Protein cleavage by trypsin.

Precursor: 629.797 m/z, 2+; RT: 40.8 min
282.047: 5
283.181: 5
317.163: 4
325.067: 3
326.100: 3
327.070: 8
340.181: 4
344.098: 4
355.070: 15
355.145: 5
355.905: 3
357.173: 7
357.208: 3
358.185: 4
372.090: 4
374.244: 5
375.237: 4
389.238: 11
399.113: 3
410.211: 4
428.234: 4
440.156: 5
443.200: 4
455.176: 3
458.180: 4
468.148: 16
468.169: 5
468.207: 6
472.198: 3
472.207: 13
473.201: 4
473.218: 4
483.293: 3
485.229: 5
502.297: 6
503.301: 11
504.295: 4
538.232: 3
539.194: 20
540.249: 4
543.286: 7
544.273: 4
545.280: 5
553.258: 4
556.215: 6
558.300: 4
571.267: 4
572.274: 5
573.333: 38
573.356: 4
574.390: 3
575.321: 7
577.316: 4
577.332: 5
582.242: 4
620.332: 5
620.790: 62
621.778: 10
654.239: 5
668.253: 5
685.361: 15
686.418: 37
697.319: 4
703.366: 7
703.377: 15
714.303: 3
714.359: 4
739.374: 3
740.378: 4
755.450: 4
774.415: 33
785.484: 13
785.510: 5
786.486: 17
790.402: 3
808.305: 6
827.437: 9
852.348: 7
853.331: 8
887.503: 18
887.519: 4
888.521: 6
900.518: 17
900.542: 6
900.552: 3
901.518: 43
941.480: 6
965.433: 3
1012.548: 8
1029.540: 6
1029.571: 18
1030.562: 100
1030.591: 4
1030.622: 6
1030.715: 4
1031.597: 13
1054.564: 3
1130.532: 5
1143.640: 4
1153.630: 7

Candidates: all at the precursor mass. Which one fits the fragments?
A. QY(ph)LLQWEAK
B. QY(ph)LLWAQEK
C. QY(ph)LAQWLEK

Option C, QY(ph)LAQWLEK.

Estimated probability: 99%
Peak assignments: 620.790: precursor-H2O²⁺, 774.415: y6, 539.194: b4-NH3, 887.503: y7, 468.148: b3-NH3, 355.070: b2-NH3, 685.361: y5-H2O, 703.377: y5, 389.238: y3, 853.331: b6-NH3, 575.321: y4, 852.348: b6-H2O, 556.215: b4, 1130.532: y8, 344.098: a2, 558.300: y4-NH3, 372.090: b2, 965.433: b7-H2O
Another precursor seems to contribute: NIEDVIAQGIGK, 2+, precursor 628.85. Ions: 472.207: b4, 502.297: y5, 573.333: y6, 686.418: y7, 785.484: y8, 900.518: y9